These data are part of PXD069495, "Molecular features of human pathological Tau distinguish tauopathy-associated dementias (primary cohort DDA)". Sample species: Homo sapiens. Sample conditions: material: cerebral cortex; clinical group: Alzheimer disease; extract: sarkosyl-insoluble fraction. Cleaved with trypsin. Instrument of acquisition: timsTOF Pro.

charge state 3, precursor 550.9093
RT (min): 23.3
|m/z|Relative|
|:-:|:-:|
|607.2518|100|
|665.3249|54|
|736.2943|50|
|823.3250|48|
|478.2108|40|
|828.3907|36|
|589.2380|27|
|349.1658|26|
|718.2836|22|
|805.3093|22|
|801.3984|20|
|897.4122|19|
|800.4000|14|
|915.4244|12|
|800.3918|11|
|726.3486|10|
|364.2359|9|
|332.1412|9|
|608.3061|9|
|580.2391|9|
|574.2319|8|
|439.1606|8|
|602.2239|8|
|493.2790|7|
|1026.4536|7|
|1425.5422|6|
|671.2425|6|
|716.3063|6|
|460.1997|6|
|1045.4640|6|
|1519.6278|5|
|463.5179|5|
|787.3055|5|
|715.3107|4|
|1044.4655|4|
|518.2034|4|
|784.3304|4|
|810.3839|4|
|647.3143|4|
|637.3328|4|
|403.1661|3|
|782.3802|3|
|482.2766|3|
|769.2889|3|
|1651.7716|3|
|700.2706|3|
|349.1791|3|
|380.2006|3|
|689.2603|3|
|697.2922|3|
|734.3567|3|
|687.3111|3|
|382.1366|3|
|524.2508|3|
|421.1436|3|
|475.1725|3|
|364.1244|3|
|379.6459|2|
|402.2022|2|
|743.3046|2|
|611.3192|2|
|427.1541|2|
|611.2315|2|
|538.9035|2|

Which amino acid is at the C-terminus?
R, that is, arginine.

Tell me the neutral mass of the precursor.
With 1.00728 as the proton mass, (m/z − 1.00728) × 3 = 1649.706 Da.

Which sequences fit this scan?
IIHEDGYSEEEC[Propionamide]R
P(correct): 0.99

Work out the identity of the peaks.
y2-NH3+ at 332.1412; y2+ at 349.1658; HED-H2O internal at 364.1244; b3+ at 364.2359; HED internal at 382.1366; y6-H2O++ at 403.1661; HEDG internal at 439.1606; y3-H2O+ at 460.1997; y3+ at 478.2108; b4+ at 493.2790; y4-H2O+ at 589.2380; y4+ at 607.2518; b5+ at 608.3061; a6+ at 637.3328; b6-H2O+ at 647.3143; b6+ at 665.3249; y5-H2O+ at 718.2836; y5+ at 736.2943; a7+ at 800.3918; y6-H2O+ at 805.3093; b7-H2O+ at 810.3839; y6+ at 823.3250; b7+ at 828.3907; b8-H2O+ at 897.4122; b8+ at 915.4244; b9-H2O+ at 1026.4536; b9+ at 1044.4655; y12-H2O+ at 1519.6278

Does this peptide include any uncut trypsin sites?
Zero missed sites.

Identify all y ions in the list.
y2, y3, y4, y5 and y6.

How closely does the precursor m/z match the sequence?
The calculated m/z equals 550.9070; accordingly, the error equals +4.2 ppm.

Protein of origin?
Guanine nucleotide-binding protein G(i) subunit alpha-2 (GNAI2, P04899), residues 55 to 67.